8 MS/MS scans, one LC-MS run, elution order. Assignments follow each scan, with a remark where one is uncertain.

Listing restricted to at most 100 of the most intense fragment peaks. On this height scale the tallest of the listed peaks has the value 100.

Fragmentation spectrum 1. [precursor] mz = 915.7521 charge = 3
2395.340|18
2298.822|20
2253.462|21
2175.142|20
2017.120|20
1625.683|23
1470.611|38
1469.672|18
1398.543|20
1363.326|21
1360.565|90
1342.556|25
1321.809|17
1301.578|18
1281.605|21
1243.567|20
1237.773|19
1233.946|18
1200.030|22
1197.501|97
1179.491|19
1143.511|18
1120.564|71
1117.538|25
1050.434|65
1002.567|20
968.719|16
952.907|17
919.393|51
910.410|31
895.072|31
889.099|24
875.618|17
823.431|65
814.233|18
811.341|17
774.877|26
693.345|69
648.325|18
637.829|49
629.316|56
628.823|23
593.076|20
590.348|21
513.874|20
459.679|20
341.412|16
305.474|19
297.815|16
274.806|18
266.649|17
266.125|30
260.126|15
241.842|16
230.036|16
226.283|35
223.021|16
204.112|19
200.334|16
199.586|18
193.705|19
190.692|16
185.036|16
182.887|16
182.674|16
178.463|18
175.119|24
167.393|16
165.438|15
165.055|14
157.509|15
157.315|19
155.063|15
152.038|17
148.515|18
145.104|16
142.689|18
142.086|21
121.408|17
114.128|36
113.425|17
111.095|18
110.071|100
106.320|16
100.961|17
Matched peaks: {"y1+ +R": 175.119, "y7+": 919.393, "y8+ +M": 1050.434, "y9+ +F": 1197.501, "y10+ +Y": 1360.565, "y12+ +HQ": 1625.683, "b5+": 823.431, "b8+ +PAE": 1120.564, "b9++ +H": 629.316, "b10++ +Q": 693.345, "b11++ +Y": 774.877, "b17++": 1200.030, "y9-H2O+": 1179.491, "y10-H2O+": 1342.556, "y11-H2O+": 1470.611, "y15-H2O++": 952.907, "imm. H": 110.071}
Ranked matches:
- (tmtpro)-GLC(cam)TSPAEHQYFMTEY(ph)VATR - 0.90
Theoretical neutral mass: 2744.2300 Da

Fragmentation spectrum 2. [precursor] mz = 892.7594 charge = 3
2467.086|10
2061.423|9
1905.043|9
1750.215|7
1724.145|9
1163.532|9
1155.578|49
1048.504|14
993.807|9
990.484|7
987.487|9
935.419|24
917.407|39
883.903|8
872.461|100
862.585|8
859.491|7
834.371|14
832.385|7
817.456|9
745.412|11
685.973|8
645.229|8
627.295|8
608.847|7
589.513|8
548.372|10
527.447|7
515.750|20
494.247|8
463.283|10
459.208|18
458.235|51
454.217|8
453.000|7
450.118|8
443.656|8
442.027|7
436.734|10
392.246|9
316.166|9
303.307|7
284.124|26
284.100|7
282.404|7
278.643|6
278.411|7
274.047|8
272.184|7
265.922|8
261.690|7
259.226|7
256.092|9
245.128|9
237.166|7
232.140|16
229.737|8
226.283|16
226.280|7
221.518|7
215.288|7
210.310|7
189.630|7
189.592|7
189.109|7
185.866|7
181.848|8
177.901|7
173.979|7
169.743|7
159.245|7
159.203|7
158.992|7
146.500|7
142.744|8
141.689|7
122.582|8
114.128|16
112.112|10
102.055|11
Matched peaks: {"y2+ +GR": 232.140, "y4+ +PE": 458.235, "y8+": 872.461, "y8++": 436.734, "y9+ +D": 987.487, "y9++": 494.247, "y11+ +PA": 1155.578, "b1+ +(tmtpro)-S": 392.246, "b2+ +A": 463.283, "b4+ +Y(ph)Q": 834.371, "b5+ +T": 935.419, "b6+ +I": 1048.504, "b7+ +D": 1163.532, "b5-H2O+": 917.407, "int(PAD)": 284.124, "int(PFA)": 316.166, "imm. E": 102.055}
Ranked matches:
- (tmtpro)-SAY(ph)QTIDSAEAPADPFAVPEGR - 0.99
Theoretical neutral mass: 2675.2441 Da
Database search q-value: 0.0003

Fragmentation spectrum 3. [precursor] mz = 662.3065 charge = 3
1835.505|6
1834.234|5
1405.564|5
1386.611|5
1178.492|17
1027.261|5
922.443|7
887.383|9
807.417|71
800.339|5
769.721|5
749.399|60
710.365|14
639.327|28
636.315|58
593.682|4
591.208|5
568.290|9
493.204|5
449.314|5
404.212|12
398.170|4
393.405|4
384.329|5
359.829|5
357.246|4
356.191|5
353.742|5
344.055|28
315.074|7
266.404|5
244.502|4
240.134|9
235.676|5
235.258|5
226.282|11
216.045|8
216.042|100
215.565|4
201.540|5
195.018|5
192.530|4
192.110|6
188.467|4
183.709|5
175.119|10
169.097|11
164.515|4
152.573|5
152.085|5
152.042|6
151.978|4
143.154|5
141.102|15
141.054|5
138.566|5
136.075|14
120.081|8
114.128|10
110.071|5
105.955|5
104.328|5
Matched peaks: {"y1+ +R": 175.119, "y4+ +YVM": 568.290, "y5+ +A": 639.327, "y6+ +A": 710.365, "y7+ +P": 807.417, "y7++": 404.212, "y8+ +D": 922.443, "b3+ +(tmtpro)-SED": 636.315, "b4+ +I": 749.399, "b7+ +Y(ph)AD": 1178.492, "int(PA-CO)": 141.102, "int(PA)": 169.097, "int(PAA)": 240.134, "int(Y(ph)A)": 315.074, "imm. Y": 136.075, "imm. Y(ph)": 216.042}
Ranked matches:
- (tmtpro)-SEDIY(ph)ADPAAYVMR - 0.99
Theoretical neutral mass: 1983.8974 Da
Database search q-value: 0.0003

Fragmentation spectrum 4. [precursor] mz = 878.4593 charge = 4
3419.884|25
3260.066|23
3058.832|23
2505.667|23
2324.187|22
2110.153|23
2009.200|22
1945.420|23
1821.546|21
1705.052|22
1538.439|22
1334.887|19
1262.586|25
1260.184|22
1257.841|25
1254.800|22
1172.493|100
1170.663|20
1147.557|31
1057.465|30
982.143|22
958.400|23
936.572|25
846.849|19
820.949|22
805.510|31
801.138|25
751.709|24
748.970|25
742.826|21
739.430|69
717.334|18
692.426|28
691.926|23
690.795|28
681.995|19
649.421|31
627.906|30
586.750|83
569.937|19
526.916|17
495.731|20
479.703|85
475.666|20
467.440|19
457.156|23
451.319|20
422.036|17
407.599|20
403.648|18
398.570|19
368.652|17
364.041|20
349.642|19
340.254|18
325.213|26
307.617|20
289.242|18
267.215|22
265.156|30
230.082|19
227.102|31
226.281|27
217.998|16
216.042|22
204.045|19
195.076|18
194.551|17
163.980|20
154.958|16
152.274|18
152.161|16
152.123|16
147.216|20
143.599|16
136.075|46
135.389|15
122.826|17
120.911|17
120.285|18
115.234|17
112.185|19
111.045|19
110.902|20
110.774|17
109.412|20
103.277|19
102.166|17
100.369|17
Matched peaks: {"y1+ +K(tmtpro)": 451.319, "y6+": 1254.800, "y6++": 627.906, "y7++ +E": 692.426, "y8++ +L": 748.970, "y9++ +L": 805.510, "b2++ +(tmtpro)-SH": 265.156, "b5+ +Y(ph)AD": 958.400, "b5++": 479.703, "b6+ +V": 1057.465, "b7+ +D": 1172.493, "b7++": 586.750, "b9-H2O++": 690.795, "imm. Y": 136.075, "imm. Y(ph)": 216.042}
Ranked matches:
- (tmtpro)-SHY(ph)ADVDPENQNFLLESNLGK(tmtpro)K(tmtpro) - 0.90
Theoretical neutral mass: 3509.8014 Da
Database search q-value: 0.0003

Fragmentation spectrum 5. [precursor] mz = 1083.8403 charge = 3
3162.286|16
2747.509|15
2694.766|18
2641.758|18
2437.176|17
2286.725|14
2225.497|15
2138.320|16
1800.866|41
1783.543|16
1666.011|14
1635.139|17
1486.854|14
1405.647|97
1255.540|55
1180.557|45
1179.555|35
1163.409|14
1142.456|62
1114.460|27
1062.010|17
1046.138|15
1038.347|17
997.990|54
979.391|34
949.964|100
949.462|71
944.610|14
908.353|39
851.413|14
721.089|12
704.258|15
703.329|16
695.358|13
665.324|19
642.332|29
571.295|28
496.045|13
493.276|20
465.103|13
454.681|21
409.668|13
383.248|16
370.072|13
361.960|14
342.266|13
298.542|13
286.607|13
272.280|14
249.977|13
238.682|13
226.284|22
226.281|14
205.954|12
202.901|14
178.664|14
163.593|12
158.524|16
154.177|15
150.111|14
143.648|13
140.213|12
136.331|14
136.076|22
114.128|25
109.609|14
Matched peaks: {"y5+": 571.295, "y6+ +A": 642.332, "y11+": 1179.555, "y13+ +PE": 1405.647, "y13++": 703.329, "y17+": 1800.866, "y18++ +P": 949.462, "y19++ +P": 997.990, "b4+": 665.324, "b5+ +Y(ph)": 908.353, "b6+ +A": 979.391, "b7+ +Y": 1142.456, "b8+ +I": 1255.540, "a7+": 1114.460, "int(PPGLQ)": 493.276, "imm. Y": 136.076, "y18++ M+1": 949.964, "y11+ M+1": 1180.557}
Ranked matches:
- (tmtpro)-GGMDY(ph)AYIPPPGLQPEPGYGYAPNQGR - 0.90
Theoretical neutral mass: 3248.4963 Da
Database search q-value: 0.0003

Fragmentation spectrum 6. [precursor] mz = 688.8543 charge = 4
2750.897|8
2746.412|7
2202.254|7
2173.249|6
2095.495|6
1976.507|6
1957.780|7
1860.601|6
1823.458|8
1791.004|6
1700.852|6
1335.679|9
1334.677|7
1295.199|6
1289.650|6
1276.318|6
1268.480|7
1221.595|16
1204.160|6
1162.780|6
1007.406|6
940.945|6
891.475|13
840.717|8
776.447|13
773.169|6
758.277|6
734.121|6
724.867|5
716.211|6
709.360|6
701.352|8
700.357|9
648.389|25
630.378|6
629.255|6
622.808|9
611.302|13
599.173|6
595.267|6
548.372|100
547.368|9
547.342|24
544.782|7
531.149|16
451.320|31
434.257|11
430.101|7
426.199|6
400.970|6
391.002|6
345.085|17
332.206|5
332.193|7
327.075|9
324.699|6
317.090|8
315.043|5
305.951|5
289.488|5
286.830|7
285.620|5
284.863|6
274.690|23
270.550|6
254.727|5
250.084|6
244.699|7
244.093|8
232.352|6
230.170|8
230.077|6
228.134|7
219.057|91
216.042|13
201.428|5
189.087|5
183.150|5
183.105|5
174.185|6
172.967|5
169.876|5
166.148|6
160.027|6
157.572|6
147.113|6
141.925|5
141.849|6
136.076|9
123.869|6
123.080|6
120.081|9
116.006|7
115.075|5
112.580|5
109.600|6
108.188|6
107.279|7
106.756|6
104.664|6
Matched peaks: {"y1+ +K(tmtpro)": 451.320, "y2+ +P": 548.372, "y2++": 274.690, "b1+ +(tmtpro)-E": 434.257, "b2+ +I": 547.342, "b3+ +T": 648.389, "b4+ +Q": 776.447, "b5+ +D": 891.475, "b8+ +TND": 1221.595, "b9+ +I": 1334.677, "y9-NH3++": 701.352, "b3-H2O+": 630.378, "int(Y(ph)AD)": 430.101, "int(TY(ph)AD)": 531.149, "imm. Y": 136.076, "imm. Y(ph)": 216.042, "b9+ M+1": 1335.679}
Ranked matches:
- (tmtpro)-EITQDTNDITY(ph)ADLNLPK(tmtpro) - 0.75
- (tmtpro)-EITQDTNDIT(ph)YADLNLPK(tmtpro) - 0.25
The fragments leave the site open.

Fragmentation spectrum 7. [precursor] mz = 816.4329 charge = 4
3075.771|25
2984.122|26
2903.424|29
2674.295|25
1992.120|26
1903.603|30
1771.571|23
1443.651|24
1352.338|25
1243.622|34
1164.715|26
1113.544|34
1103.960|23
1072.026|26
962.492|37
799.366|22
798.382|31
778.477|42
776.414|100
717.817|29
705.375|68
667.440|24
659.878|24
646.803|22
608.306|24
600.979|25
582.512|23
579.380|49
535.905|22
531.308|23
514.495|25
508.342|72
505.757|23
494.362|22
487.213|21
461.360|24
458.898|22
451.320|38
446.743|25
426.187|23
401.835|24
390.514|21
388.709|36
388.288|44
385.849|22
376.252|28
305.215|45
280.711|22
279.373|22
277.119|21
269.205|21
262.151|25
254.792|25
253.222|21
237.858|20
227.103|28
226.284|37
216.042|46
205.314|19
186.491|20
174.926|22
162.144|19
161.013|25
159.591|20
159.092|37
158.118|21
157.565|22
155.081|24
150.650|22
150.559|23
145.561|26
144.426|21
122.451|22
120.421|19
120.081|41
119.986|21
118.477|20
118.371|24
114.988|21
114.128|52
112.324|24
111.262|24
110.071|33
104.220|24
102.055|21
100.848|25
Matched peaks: {"y1+ +K(tmtpro)": 451.320, "y2+ +G": 508.342, "y3+ +A": 579.380, "y5+ +AQ": 778.477, "b1+ +(tmtpro)-A": 376.252, "b4+ +EAE": 705.375, "b5+ +A": 776.414, "b6+ +W": 962.492, "b12++": 1072.026, "b13-H2O++": 1113.544, "imm. E": 102.055, "imm. F": 120.081, "imm. W": 159.092, "imm. Y(ph)": 216.042, "intact tag": 305.215}
Ranked matches:
- (tmtpro)-AEAEAWY(ph)QTK(tmtpro)FETLQAQAGK(tmtpro) - 0.85
Theoretical neutral mass: 3261.6893 Da
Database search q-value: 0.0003

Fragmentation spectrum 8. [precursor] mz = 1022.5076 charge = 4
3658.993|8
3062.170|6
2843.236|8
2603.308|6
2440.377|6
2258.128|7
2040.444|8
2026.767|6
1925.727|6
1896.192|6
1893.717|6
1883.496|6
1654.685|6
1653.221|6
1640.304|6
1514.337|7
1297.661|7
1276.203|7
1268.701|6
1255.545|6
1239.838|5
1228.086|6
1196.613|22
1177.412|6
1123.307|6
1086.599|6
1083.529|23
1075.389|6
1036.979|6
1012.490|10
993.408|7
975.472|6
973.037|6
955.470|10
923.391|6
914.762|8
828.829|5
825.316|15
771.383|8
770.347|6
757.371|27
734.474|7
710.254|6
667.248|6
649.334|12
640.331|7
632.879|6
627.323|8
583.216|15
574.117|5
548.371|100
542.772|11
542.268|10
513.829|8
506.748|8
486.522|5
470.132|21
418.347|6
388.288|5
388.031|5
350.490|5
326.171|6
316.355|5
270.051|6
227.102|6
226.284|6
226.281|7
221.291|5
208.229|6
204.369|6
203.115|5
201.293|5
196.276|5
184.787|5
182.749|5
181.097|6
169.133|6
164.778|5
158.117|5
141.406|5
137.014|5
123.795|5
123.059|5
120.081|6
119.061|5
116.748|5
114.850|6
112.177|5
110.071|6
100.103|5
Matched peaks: {"y2+ +PK(tmtpro)": 548.371, "y4+ +SV": 734.474, "b4+": 757.371, "b6+ +PT": 955.470, "b7+ +G": 1012.490, "b8+ +A": 1083.529, "b9+ +L": 1196.613, "b10+ +T": 1297.661, "y10-NH3++": 771.383, "int(VPE)": 326.171, "int(PEY(ph))": 470.132, "int(PEY(ph)I)": 583.216, "int(PEY(ph)INQ)": 825.316, "imm. F": 120.081}
Ranked matches:
- (tmtpro)-YSSDPTGALTEDSIDDTFLPVPEY(ph)INQSVPK(tmtpro) - 0.90
Theoretical neutral mass: 4085.9896 Da

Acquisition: This one is from Homo sapiens. Experimental condition: material: cultured cancer cells; medium: RPMI-1640 with 10% FBS; extract: phosphotyrosine peptide immunoprecipitation then Fe-NTA enrichment. Digestion was done with trypsin. Recorded with HCD fragmentation (instrument: Orbitrap Exploris 480).